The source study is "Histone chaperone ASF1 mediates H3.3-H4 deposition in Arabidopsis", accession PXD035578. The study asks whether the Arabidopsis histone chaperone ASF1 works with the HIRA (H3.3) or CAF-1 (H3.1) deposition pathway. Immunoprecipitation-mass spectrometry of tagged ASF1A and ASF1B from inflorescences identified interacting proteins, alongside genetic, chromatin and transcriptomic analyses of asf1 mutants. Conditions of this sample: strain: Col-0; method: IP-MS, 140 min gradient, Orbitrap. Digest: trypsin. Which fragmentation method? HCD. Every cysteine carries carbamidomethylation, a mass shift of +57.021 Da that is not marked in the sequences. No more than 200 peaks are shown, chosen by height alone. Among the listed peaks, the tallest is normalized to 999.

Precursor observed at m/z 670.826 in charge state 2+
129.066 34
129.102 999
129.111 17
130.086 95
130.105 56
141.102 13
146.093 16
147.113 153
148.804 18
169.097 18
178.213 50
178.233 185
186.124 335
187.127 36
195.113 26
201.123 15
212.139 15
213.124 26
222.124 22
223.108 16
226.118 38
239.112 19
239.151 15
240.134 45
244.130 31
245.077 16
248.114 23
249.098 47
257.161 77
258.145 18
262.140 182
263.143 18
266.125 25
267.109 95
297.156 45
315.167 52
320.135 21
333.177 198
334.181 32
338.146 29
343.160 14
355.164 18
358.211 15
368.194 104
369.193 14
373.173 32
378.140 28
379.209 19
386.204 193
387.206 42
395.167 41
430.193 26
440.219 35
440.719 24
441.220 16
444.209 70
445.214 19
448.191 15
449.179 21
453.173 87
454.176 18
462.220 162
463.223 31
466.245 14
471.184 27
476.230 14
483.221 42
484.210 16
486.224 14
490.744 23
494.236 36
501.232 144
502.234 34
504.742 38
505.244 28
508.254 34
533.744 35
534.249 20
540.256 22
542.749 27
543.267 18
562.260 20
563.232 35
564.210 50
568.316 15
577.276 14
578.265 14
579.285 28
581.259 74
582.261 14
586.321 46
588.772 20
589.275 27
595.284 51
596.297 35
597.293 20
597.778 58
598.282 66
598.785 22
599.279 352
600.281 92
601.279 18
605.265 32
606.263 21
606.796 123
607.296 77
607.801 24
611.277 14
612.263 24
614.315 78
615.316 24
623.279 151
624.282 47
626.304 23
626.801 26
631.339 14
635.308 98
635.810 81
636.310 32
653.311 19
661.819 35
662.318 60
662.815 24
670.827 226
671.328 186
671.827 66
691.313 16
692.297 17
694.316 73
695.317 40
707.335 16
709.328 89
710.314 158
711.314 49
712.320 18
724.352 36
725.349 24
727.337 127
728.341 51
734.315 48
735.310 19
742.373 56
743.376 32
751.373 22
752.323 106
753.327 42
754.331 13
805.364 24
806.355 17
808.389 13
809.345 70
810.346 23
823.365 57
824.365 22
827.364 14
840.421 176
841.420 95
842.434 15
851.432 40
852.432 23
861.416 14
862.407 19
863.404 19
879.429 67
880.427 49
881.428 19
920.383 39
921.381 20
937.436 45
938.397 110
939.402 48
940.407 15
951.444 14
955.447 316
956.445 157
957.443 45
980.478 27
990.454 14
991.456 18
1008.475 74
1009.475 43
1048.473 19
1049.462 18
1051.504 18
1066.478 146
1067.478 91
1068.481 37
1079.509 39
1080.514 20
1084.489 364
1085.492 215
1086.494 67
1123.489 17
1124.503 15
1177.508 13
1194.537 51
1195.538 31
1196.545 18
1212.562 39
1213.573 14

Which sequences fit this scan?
{"AGKEDIQHEADK": 0.99}

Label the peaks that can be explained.
147.113 y1 +K, 262.140 y2 +D, 333.177 y3 +A, 462.220 y4 +E, 599.279 y5 +H, 727.337 y6 +Q, 840.421 y7 +I, 955.447 y8 +D, 1084.489 y9 +E, 542.749 y9²⁺, 606.796 y10²⁺ +K, 635.308 y11²⁺ +G, 129.066 b2 +AG, 257.161 b3 +K, 386.204 b4 +E, 501.232 b5 +D, 614.315 b6 +I, 742.373 b7 +Q, 879.429 b8 +H, 440.219 b8²⁺, 1008.475 b9 +E, 504.742 b9²⁺, 1079.509 b10 +A, 540.256 b10²⁺, 1194.537 b11 +D, 597.778 b11²⁺, 129.102 y1-H2O, 130.086 y1-NH3, 244.130 y2-H2O, 315.167 y3-H2O, 444.209 y4-H2O, 709.328 y6-H2O, 710.314 y6-NH3, 355.164 y6-H2O²⁺, 937.436 y8-H2O, 1066.478 y9-H2O, 533.744 y9-H2O²⁺, 598.282 y10-NH3²⁺, 626.304 y11-H2O²⁺, 239.151 b3-H2O, 240.134 b3-NH3, 368.194 b4-H2O, 483.221 b5-H2O, 861.416 b8-H2O, 862.407 b8-NH3, 991.456 b9-NH3, 1177.508 b11-NH3, 588.772 b11-H2O²⁺, 358.211 a4, 586.321 a6, 851.432 a8, 980.478 a9, 661.819 prec-H2O²⁺, 662.318 prec-NH3²⁺, 670.827 prec²⁺, 186.124 int. GK, 239.112 int. HE-CO, 245.077 int. ED, 249.098 int. HE-H2O, 258.145 int. KE, 266.125 int. QH, 267.109 int. HE, 320.135 int. HEA-H2O, 338.146 int. HEA, 373.173 int. KED, 379.209 int. IQH, 395.167 int. QHE, 430.193 int. GKED, 453.173 int. HEAD, 494.236 int. DIQH, 508.254 int. IQHE, 130.105 y1-H2O iso1, 187.127 int. GK iso1, 263.143 y2 iso1, 334.181 y3 iso1, 369.193 b4-H2O iso1, 387.206 b4 iso1, 440.719 b8²⁺ iso1, 441.220 b8²⁺ iso2, 445.214 y4-H2O iso1, 454.176 int. HEAD iso1, 463.223 y4 iso1, 502.234 b5 iso1, 505.244 b9²⁺ iso1, 534.249 y9-H2O²⁺ iso1, 589.275 b11-H2O²⁺ iso1, 598.785 y10-NH3²⁺ iso1, 600.281 y5 iso1, 601.279 y5 iso2, 607.296 y10²⁺ iso1, 607.801 y10²⁺ iso2, 615.316 b6 iso1, 626.801 y11-H2O²⁺ iso1, 635.810 y11²⁺ iso1, 636.310 y11²⁺ iso2, 662.815 prec-NH3²⁺ iso1, 671.328 prec²⁺ iso1, 671.827 prec²⁺ iso2, 711.314 y6-NH3 iso1, 712.320 y6-NH3 iso2, 728.341 y6 iso1, 743.376 b7 iso1, 841.420 y7 iso1, 852.432 a8 iso1, 863.404 b8-NH3 iso1, 880.427 b8 iso1, 881.428 b8 iso2, 956.445 y8 iso1, 957.443 y8 iso2, 1009.475 b9 iso1, 1067.478 y9-H2O iso1, 1068.481 y9-H2O iso2, 1080.514 b10 iso1, 1085.492 y9 iso1, 1086.494 y9 iso2, 1195.538 b11 iso1, 1196.545 b11 iso2

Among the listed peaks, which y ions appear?
y1, y2, y3, y4, y5, y6, y7, y8, y9, y10 and y11.

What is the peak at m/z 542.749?
That's y9²⁺ at m/z 542.749, in other words the last 9 residues (EDIQHEADK), charge 2+.